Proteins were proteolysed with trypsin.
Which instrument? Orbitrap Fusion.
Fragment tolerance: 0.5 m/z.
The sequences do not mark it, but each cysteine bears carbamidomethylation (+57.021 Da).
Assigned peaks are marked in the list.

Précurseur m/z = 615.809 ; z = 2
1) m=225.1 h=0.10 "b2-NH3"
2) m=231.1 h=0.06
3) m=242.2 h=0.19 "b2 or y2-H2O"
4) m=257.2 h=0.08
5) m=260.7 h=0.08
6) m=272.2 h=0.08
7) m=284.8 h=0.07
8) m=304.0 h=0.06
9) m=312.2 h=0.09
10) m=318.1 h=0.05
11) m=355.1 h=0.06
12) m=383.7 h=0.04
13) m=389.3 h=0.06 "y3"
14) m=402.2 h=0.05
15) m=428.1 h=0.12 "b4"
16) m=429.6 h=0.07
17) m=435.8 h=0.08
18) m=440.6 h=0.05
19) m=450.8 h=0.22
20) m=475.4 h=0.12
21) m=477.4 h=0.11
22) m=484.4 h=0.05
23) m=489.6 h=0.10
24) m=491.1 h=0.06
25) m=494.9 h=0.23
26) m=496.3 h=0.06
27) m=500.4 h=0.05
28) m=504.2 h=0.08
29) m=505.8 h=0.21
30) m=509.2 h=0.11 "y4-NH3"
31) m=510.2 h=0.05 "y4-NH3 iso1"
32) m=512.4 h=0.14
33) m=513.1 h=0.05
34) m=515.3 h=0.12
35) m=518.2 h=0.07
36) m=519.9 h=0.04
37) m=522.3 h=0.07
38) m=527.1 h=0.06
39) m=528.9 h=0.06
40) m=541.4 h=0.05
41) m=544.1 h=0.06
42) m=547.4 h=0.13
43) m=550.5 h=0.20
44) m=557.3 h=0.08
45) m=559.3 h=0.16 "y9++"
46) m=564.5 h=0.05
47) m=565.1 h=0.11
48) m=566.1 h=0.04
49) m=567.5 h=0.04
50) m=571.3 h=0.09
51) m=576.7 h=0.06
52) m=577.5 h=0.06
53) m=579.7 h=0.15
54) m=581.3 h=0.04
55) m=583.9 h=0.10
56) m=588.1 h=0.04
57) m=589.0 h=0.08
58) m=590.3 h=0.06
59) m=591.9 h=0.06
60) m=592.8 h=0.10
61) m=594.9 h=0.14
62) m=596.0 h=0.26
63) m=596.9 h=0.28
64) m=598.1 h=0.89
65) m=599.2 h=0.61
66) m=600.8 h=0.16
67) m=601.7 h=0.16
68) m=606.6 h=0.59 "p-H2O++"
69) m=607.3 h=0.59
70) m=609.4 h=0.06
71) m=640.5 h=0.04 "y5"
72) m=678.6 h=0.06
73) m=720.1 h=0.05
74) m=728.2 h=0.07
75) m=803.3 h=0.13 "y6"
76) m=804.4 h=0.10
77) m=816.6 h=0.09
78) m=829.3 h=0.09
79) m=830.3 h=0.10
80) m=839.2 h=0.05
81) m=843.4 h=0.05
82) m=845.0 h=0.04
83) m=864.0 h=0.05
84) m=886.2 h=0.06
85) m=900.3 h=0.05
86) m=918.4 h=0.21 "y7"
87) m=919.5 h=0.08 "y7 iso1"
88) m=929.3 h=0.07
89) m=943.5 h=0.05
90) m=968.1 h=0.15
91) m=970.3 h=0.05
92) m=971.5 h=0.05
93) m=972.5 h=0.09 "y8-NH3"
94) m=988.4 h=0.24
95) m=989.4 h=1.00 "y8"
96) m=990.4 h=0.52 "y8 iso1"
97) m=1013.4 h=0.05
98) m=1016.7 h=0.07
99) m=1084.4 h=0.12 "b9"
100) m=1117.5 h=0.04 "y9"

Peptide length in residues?
10 amino acid residues.

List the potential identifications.
LQADYNHEIK 0.99

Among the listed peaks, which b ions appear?
b4 and b9.